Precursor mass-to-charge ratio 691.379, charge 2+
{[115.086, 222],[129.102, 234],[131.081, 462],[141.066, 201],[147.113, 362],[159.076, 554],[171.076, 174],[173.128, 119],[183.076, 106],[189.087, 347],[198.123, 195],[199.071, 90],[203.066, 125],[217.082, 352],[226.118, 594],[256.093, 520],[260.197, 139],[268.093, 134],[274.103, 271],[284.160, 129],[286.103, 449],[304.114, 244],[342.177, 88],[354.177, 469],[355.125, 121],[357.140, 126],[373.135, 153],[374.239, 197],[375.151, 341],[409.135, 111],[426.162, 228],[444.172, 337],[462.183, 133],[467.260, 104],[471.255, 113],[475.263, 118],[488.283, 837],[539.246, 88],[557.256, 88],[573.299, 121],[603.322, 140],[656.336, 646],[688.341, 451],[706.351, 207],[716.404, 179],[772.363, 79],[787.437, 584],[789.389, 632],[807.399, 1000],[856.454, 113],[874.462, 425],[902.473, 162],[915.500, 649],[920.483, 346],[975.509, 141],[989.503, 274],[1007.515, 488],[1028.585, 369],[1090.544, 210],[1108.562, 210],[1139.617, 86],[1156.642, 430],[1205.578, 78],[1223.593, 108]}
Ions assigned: 475.263: y4; 603.322: y5 +Q; 716.404: y6 +L; 787.437: y7 +A; 915.500: y8 +Q; 1028.585: y9 +I; 1156.642: y10 +Q; 226.118: b2 +[Delta:H(2)C(2)]-AQ; 354.177: b3 +Q; 467.260: b4 +I; 1139.617: y10-NH3; 198.123: a2
Possible peptides: {"[Delta:H(2)C(2)]-AQQIQALQSNVR": 0.85}
Share of listed intensity explained: 22%; Bond coverage: 7 of 11; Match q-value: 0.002; Source protein: Fibrinogen alpha chain (Fga, E9PV24); Organism: Mus musculus; Neutral mass: 1380.743 Da; Residues whose order the peaks leave open: A1-Q2, S9-R12

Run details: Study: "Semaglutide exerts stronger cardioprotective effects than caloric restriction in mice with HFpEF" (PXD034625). The sample is from Mus musculus. enzyme=trypsin. Ions fragmented via HCD.